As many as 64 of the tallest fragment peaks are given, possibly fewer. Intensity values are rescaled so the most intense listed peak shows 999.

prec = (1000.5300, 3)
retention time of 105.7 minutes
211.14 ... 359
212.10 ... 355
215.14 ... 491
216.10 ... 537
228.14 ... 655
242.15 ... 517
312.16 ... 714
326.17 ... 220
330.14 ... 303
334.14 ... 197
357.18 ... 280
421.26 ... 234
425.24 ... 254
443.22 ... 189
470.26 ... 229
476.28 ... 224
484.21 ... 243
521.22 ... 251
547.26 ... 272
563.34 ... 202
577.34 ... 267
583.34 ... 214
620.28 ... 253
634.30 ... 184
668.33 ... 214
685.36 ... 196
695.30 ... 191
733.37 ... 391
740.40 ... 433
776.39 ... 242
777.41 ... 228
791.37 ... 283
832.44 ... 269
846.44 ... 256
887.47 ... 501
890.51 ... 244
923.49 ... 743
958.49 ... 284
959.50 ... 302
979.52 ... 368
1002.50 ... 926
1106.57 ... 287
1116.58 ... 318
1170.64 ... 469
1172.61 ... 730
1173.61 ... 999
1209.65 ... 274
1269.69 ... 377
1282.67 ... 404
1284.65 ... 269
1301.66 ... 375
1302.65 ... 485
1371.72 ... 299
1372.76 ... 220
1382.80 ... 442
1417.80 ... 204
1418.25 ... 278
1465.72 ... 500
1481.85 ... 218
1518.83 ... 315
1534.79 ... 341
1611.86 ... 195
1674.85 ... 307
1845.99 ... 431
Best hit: TNNLELLQVEPTLYEDLTEHLIFVR
Confidence in the match: 90%
Next best: n/a
Formula: C136H215N33O43
Calculated monoisotopic mass: 2998.5652 Da
Mass error: +1.0 ppm
Explained intensity: 16%
Cleavages seen: 8 of 24
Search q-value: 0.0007
Protein: BCLAF1 and THRAP3 family member 3 (Bclaf3, A2AG58)
Residues whose order the peaks leave open: T1-N2, E5-L6, L7-E10, P11-L13, E15-I22, F23-R25
Fragment annotation:
b2 216.10
b3 330.14
y3 421.26
b4 443.22
b6-17 668.33
b6 685.36
y15(2+) 923.49
y11 1371.72
y12 1534.79
y15 1845.99

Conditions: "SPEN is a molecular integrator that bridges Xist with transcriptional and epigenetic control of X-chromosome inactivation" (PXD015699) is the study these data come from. The sample originates from Mus musculus. Experimental condition: material: nuclear extract; extract: GFP-trap immunoprecipitate. Digestion enzyme: trypsin. Mass spectrometer: Q Exactive HF-X. Fragmentation method: HCD.